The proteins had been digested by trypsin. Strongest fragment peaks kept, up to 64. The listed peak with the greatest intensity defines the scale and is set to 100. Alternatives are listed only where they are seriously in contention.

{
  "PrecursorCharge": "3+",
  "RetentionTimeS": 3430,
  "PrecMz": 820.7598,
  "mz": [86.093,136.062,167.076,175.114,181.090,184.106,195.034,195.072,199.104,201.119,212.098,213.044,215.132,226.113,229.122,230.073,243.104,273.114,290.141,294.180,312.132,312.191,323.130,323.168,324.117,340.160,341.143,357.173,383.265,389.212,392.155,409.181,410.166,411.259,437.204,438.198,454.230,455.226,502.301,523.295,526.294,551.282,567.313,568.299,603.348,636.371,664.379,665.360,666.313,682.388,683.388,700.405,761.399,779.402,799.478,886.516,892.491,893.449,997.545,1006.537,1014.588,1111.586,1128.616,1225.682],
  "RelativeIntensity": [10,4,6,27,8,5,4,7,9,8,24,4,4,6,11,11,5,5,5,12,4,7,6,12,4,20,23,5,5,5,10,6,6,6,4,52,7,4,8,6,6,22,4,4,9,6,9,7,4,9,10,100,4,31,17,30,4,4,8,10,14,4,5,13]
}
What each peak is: 175.11 [y1]; 213.04 [b2-17]; 229.12 [DL internal]; 230.07 [b2]; 273.11 [y2-17]; 290.14 [y2]; 294.18 [PTL-18 internal]; 312.19 [PTL internal]; 323.17 [PPQ internal]; 340.16 [PNQ internal]; 341.14 [PQD internal]; 389.21 [y3]; 411.26 [VPTL internal]; 438.20 [PPQD internal]; 454.23 [PQDL internal]; 455.23 [PQDL internal 13C]; 502.30 [y4]; 526.29 [PTLVD internal]; 551.28 [PPQDL internal]; 567.31 [PQDLI internal]; 603.35 [y5]; 664.38 [PPQDLI internal]; 682.39 [y6-18]; 683.39 [y6-17]; 700.41 [y6]; 799.48 [y7]; 886.52 [y8]; 893.45 [b8]; 997.55 [y9-17]; 1014.59 [y9]; 1111.59 [y10-17]; 1128.62 [y10]; 1225.68 [y11]
Proposed sequence: DNPPQDLIDLNPNQSVPTLVDR
Estimated probability: 99%
Modified residues: none
Molecular formula: C105H170N30O38
Calculated mass: 2459.2292 Da
Error: +11.5 ppm
Share of listed intensity explained: 68%
Backbone bonds with an ion: 13 of 21
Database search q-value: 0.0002
Observed mass: 2459.258 Da
Order not fixed by the main ion series: D1-N2, P3-I8, D9-N11